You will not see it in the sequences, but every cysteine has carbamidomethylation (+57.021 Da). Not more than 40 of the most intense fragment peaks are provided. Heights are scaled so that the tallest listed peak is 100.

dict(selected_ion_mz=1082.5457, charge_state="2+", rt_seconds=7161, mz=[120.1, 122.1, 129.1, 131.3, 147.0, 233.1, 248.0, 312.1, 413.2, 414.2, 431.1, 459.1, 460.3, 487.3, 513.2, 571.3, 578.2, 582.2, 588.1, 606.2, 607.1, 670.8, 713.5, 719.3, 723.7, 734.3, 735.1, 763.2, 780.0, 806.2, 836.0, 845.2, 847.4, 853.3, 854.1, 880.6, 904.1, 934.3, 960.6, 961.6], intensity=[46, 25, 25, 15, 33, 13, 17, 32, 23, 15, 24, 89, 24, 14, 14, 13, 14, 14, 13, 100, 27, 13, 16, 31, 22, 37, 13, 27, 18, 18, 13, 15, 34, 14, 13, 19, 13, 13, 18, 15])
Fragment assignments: 147.0 y1 +K, 248.0 y2 +T, 734.3 y6, 847.4 y7 +L, 960.6 y8 +L, 853.3 y15^2, 312.1 b3 +(-17.03)-QAE, 459.1 b4 +F, 719.3 b6 +FL, 806.2 b7 +S, 934.3 b8 +Q, 129.1 y1-H2O, 588.1 b5-H2O, 431.1 a4, 578.2 a5, 606.2 y5 or b5, 780.0 y14^2 or b14^2, 120.1 Imm-F, 460.3 b4+i, 735.1 y6+i
Rank 1: (-17.03)-QAEFFLSQQAALLKNDETK, probability 0.99
Molecular formula: C97H150N24O32 | Monoisotopic mass: 2163.0848 Da | Explained intensity: 64% | Bonds covered: 10 of 18 | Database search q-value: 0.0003 | From protein: Anaphase-promoting complex subunit 5 (Anapc5, Q8BTZ4) | Residues whose order the peaks leave open: Q1-E3, F5-L6, Q9-A11, K14-E17

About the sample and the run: Sample origin: Mus musculus. Proteins were cut into peptides with trypsin. Fragmentation by HCD; spectra measured on Orbitrap Fusion Lumos. Fragment m/z values are accurate only to about 0.5.